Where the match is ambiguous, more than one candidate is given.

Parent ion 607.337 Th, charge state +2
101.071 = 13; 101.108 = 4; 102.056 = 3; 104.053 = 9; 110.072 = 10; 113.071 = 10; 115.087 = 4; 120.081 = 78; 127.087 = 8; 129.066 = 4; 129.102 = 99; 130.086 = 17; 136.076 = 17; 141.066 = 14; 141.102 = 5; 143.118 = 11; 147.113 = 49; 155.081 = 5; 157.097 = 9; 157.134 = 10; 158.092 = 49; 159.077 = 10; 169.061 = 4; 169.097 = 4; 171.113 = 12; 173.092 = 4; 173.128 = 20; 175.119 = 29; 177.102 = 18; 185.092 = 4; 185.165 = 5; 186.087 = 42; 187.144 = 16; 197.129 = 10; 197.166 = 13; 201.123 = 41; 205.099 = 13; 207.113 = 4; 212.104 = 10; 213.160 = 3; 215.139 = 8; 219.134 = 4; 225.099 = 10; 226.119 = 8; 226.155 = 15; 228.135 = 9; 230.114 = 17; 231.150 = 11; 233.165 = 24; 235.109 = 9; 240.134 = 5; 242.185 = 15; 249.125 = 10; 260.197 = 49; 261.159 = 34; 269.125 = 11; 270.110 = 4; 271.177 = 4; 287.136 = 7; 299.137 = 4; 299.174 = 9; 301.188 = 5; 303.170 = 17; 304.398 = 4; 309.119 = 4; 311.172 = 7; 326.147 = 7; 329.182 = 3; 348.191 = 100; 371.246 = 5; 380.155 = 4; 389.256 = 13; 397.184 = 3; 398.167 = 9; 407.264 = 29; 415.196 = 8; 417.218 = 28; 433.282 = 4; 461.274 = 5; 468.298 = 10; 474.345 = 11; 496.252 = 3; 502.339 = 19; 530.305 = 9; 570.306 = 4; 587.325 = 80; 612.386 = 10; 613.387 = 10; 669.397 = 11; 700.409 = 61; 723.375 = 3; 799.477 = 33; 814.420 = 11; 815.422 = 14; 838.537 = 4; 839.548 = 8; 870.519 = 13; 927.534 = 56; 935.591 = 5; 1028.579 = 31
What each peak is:
m/z 101.071: imm(Q)
m/z 158.092: a2
m/z 169.061: b2-17
m/z 175.119: y1
m/z 186.087: b2
m/z 212.104: ATG-18 internal
m/z 228.135: GAV internal
m/z 230.114: ATG internal
m/z 269.125: b3-18
m/z 270.110: b3-17
m/z 287.136: b3
m/z 326.147: b4-18
m/z 329.182: TGAV internal
m/z 397.184: b5-18
m/z 398.167: b5-17
m/z 415.196: b5
m/z 417.218: y4
m/z 496.252: b6-18
m/z 530.305: y5
m/z 570.306: y6-17
m/z 587.325: y6
m/z 700.409: y7
m/z 799.477: y8
m/z 870.519: y9
m/z 927.534: y10
m/z 1028.579: y11
Match: NATGAVLGIGGQR [confident]
Elemental formula: C50H88N18O17 | Calculated monoisotopic mass: 1212.6575 Da | Cleavages seen: 9 of 12 | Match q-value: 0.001

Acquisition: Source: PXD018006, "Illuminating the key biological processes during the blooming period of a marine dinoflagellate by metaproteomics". The biological material was derived from Prorocentrum donghaiense. Sample conditions: material: cells (field phytoplankton); setting: coastal sea, dinoflagellate bloom area; extract: tryptic peptides, high-pH reversed-phase fraction. Proteolysis was carried out with trypsin. Run on Q Exactive HF, fragmented with HCD.